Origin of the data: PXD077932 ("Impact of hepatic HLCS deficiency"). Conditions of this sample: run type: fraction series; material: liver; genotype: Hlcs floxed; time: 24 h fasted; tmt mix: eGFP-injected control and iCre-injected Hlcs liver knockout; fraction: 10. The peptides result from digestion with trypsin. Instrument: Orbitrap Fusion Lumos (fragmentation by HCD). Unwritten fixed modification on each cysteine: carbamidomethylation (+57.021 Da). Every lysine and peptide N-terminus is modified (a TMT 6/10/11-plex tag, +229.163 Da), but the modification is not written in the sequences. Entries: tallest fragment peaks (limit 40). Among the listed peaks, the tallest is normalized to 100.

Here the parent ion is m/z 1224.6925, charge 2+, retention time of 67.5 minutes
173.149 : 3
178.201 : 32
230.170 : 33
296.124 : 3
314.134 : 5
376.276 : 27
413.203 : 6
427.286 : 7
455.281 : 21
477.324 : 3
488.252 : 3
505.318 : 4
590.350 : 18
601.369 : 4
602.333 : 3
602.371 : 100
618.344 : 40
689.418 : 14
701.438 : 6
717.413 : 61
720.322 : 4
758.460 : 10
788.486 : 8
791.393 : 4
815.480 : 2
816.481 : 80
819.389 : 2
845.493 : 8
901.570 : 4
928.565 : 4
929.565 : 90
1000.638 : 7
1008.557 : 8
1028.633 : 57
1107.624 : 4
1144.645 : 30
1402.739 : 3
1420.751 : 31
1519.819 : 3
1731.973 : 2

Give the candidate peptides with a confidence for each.
1. PQYVVLVPSEVYSGVPEK | confident

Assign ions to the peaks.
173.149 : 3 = ?
178.201 : 32 = ?
230.170 : 33 = intact tag
296.124 : 3 = internal PSE-H2O
314.134 : 5 = internal PSE
376.276 : 27 = y1+
413.203 : 6 = internal VPSE
427.286 : 7 = a2+
455.281 : 21 = b2+
477.324 : 3 = ?
488.252 : 3 = ?
505.318 : 4 = y2+
590.350 : 18 = a3+
601.369 : 4 = ?
602.333 : 3 = ?
602.371 : 100 = y3+
618.344 : 40 = b3+
689.418 : 14 = a4+
701.438 : 6 = y4+
717.413 : 61 = b4+
720.322 : 4 = ?
758.460 : 10 = y5+
788.486 : 8 = a5+
791.393 : 4 = ?
815.480 : 2 = ?
816.481 : 80 = b5+
819.389 : 2 = ?
845.493 : 8 = y6+
901.570 : 4 = a6+
928.565 : 4 = ?
929.565 : 90 = b6+
1000.638 : 7 = a7+
1008.557 : 8 = y7+
1028.633 : 57 = b7+
1107.624 : 4 = y8+
1144.645 : 30 = ?
1402.739 : 3 = y11-H2O+
1420.751 : 31 = y11+
1519.819 : 3 = y12+
1731.973 : 2 = y14+

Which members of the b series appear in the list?
b2, b3, b4, b5, b6 and b7.

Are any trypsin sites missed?
Zero.

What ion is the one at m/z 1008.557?
The peak at m/z 1008.557 comes from y7+, that is, the last 7 residues (YSGVPEK), charge 1+.